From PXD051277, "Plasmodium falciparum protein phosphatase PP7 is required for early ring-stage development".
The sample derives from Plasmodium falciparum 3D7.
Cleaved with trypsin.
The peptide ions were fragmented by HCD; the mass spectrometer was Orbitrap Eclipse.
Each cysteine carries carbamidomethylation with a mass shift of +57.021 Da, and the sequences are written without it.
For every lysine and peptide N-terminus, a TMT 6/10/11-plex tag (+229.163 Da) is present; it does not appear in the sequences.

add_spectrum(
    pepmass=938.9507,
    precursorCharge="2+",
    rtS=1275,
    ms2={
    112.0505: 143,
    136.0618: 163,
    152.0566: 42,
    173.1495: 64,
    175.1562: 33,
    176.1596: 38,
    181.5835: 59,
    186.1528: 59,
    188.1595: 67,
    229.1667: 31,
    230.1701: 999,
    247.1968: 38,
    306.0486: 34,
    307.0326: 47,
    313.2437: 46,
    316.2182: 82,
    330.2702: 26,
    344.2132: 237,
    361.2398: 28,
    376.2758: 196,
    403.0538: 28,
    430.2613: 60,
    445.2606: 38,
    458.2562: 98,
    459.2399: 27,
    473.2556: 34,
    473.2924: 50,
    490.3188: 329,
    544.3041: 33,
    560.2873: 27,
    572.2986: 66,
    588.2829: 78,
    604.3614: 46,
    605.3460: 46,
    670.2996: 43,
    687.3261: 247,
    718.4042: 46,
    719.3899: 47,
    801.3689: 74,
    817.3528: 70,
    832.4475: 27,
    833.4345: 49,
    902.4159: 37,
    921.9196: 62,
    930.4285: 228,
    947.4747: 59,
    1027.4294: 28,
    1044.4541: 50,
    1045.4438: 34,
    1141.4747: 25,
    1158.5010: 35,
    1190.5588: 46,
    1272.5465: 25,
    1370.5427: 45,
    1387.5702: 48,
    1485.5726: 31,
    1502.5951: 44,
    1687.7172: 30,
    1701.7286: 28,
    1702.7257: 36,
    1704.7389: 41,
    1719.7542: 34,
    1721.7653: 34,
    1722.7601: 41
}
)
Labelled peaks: y1+ 376.28 | y2+ 490.32 | y3+ 605.35 | y4+ 719.39 | y5+ 833.43 | y6+ 947.47 | y8+ 1190.56 | b1+ 344.21 | b2+ 458.26 | b3+ 572.30 | b4+ 687.33 | b5+ 801.37 | b7+ 1044.45 | b8+ 1158.50 | b9+ 1272.55 | b10+ 1387.57 | y2-NH3+ 473.29 | b4-NH3+ 670.30 | b7-NH3+ 1027.43 | b8-NH3+ 1141.47 | b10-NH3+ 1370.54 | a1+ 316.22 | a2+ 430.26 | a3+ 544.30 | whole tag 230.17
First choice: NNNDNENNNDNK [fairly high]
Modified residues: only the fixed ones | Theoretical neutral mass: 1875.8713 Da | Bond coverage: 11 of 11 | Protein match: threonine--tRNA ligase (PF3D7_1126000, Q8IIA4) | Position in protein: 292-303 | Neutral mass: 1875.887 Da | Order not fixed by the main ion series: none